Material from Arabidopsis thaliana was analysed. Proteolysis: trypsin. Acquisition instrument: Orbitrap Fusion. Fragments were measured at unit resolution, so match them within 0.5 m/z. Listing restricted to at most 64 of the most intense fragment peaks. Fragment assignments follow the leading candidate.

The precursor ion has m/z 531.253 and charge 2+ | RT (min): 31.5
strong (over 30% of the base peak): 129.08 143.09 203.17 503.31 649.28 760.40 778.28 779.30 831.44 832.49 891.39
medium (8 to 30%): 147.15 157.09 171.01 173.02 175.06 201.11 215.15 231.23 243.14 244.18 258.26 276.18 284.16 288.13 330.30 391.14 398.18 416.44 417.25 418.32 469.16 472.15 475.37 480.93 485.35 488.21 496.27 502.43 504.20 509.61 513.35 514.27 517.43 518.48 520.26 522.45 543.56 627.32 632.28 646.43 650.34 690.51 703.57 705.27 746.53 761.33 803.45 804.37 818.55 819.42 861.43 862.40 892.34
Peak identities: 129.08 is y1-H2O | 143.09 is a2 | 147.15 is y1 | 171.01 is b2 | 276.18 is y2 | 284.16 is b3 | 391.14 is y3 | 520.26 is y4 | 522.45 is precursor-H2O^2 | 649.28 is y5 | 650.34 is y5 13C | 778.28 is y6 | 779.30 is y6 13C | 891.39 is y7 | 892.34 is y7 13C
Assignment: GLIEEEDEK
P(correct): 0.99
Calculated mass: 1060.4924 Da; Bonds covered: 7 of 8